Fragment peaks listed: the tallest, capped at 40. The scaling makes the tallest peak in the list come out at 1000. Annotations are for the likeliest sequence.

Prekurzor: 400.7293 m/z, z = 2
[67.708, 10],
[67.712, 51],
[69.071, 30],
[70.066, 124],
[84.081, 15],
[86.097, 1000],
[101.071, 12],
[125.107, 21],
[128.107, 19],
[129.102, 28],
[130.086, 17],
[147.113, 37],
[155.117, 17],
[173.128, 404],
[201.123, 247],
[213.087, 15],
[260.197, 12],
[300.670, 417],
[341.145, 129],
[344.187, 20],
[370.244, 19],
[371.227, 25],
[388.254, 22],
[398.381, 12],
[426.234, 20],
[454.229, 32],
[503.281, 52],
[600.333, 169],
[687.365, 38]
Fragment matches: [(86.097, "imm(L/I)"), (300.670, "y5^2"), (173.128, "a2"), (201.123, "b2"), (600.333, "y5"), (341.145, "int(PDQ)"), (70.066, "imm(P)"), (503.281, "y4"), (687.365, "y6"), (147.113, "y1"), (454.229, "int(PDQI)"), (129.102, "y1-H2O"), (371.227, "y3-NH3"), (388.254, "y3"), (344.187, "y6^2"), (370.244, "y3-H2O"), (130.086, "y1-NH3"), (84.081, "imm(K-NH3)"), (213.087, "int(PD)"), (101.071, "imm(Q)"), (260.197, "y2")]
Proposed sequence: ISPDQIK - 99%
Chemical formula: C35H61N9O12
Calculated mass: 799.4440 Da
Mass error: +0.1 ppm
Matched intensity: 94%
Bond coverage: 6 of 6
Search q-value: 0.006
Stretches of unproven order: none

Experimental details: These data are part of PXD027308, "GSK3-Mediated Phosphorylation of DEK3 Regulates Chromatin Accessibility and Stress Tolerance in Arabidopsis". The sample material stems from Arabidopsis thaliana. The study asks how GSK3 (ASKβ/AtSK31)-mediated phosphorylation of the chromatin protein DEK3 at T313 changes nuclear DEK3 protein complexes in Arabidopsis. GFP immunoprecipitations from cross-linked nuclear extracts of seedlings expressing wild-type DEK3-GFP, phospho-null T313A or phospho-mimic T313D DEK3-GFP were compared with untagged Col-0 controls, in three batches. Conditions of this sample: material: seedling nuclei; time: 10 days old; genotype: DEK3 T313D-GFP (phospho-mimic); treatment: GFP immunoprecipitation; extract: anti-GFP pull-down of cross-linked nuclear extract. Protein cleavage by trypsin. Which instrument and fragmentation? Q Exactive and HCD.